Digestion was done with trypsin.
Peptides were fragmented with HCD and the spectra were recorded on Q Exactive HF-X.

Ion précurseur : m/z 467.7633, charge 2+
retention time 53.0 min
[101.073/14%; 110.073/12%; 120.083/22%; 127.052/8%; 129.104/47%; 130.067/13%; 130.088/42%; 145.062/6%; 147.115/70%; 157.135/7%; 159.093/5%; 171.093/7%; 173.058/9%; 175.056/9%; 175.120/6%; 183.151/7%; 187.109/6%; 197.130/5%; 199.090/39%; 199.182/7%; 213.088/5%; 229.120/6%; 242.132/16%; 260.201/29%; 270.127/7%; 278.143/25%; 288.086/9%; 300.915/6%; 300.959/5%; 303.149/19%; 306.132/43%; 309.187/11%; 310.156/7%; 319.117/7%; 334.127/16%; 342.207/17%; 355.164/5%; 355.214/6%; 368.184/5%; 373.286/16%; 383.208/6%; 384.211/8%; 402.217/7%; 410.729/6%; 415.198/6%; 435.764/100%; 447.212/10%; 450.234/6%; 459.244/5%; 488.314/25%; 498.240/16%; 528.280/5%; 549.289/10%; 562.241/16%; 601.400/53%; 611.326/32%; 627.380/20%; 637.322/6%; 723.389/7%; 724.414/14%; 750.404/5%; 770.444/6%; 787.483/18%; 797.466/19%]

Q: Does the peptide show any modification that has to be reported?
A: Yes. Reportable: oxidation on M1.

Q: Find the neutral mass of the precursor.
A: Computed: 933.512 Da. Method: (m/z − 1.00728) × 2.

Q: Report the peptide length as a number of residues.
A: A total of 7 residues.

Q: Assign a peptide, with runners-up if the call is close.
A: M[Oxidation]WIDIIK
Certainty: firm, 99%

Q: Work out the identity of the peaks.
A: {"147.115": "y1", "260.201": "y2", "373.286": "y3", "488.314": "y4", "601.400": "y5", "787.483": "y6", "334.127": "b2", "447.212": "b3", "562.241": "b4", "129.104": "y1-H2O", "130.088": "y1-NH3", "270.127": "b2-CH4SO", "498.240": "b4-CH4SO", "611.326": "b5-CH4SO", "724.414": "b6-CH4SO", "306.132": "a2", "435.764": "precursor-CH4SO++", "342.207": "int. IDI", "159.093": "imm W"}

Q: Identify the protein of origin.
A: Glycosyltransferase family 4 protein (CNY62_02900, A0A1D2KXV3, Brochothrix thermosphacta), residues 373 to 379.

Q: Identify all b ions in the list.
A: b2, b3 and b4.

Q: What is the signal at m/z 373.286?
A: m/z 373.286, ion y3, the last 3 residues (IIK), charge 1+.